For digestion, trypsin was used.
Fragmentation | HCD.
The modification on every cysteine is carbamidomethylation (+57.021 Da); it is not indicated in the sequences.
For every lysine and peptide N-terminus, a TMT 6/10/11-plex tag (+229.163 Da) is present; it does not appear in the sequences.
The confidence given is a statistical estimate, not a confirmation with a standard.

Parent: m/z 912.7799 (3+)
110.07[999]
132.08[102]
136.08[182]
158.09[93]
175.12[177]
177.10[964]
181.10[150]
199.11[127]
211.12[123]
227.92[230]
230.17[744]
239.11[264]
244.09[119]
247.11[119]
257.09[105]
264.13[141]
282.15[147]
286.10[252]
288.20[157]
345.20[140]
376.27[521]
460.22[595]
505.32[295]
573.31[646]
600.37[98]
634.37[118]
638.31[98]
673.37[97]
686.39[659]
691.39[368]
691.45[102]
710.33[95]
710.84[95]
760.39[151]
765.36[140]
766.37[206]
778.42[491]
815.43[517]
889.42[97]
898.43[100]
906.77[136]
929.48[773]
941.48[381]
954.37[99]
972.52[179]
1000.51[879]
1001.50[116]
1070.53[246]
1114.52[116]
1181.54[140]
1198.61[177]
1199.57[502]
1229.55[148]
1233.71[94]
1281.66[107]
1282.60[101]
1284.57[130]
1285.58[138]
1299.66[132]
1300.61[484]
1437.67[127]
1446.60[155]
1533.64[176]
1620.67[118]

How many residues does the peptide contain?
The peptide is 20 residues long.

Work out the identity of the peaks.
{"y1 +K": 376.27, "y2 +E": 505.32, "y3 +E": 634.37, "y4 +G": 691.39, "y5 +S": 778.42, "y6 +Y": 941.48, "y7 +E": 1070.53, "y8 +E": 1199.57, "y9 +T": 1300.61, "y10 +H": 1437.67, "b1 +D": 345.20, "b2 +D": 460.22, "b3 +I": 573.31, "b4 +I": 686.39, "b5 +E": 815.43, "b6 +N": 929.48, "b7 +A": 1000.51, "b9 +PT": 1198.61, "b10 +T": 1299.66, "b14^2": 898.43, "y4-H2O": 673.37, "y8-H2O": 1181.54, "y9-H2O": 1282.60, "y10-H2O^2": 710.33, "b10-H2O": 1281.66, "b14-H2O^2": 889.42, "a7": 972.52, "precursor-H2O^3": 906.77, "int. PT-H2O": 181.10, "int. PT": 199.11, "int. TH-CO": 211.12, "int. TH": 239.11, "int. EN": 244.09, "immonium H": 110.07, "immonium Y": 136.08, "tag ion": 230.17}

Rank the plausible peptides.
DDIIENAPTTHTEEYSGEEK
Confidence: 99%

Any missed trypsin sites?
It has none.

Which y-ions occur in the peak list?
y1, y2, y3, y4, y5, y6, y7, y8, y9 and y10.

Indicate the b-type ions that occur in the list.
b1, b2, b3, b4, b5, b6, b7, b9, b10 and b14.

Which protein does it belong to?
Protein arginine N-methyltransferase 5 (PRMT5, O14744), residues 165 to 184.